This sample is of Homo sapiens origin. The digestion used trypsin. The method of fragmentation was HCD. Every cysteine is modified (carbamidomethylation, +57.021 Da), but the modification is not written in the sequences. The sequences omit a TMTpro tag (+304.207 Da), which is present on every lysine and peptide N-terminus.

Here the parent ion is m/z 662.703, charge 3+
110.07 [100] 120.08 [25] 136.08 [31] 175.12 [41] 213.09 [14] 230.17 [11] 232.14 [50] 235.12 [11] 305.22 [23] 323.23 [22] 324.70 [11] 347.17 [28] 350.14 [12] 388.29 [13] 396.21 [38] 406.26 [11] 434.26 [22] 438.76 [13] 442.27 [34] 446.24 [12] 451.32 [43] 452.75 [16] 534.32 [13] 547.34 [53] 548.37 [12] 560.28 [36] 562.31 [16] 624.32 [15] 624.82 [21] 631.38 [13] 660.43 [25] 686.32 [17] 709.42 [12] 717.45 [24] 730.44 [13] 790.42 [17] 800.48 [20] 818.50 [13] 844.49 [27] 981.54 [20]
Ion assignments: y1 +R at 175.12, y5 at 631.38, y6 +V at 730.44, y7 +N at 844.49, y8 +H at 981.54, b1 +T at 406.26, b3 +AG at 534.32, imm H at 110.07, intact tag at 305.22
Leading candidate: TAGEITQHNVTELLR
Certainty: very strong, 99%
Lower-ranked matches: none
Modified residues: only the fixed ones; Chemical formula: C79[13C]7H145N23[15N]2O28; Calculated mass: 1985.0866 Da; Intensity explained: 28%; Bond coverage: 7 of 14; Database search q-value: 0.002; Order not fixed by the main ion series: A2-G3, E4-Q7, T11-L14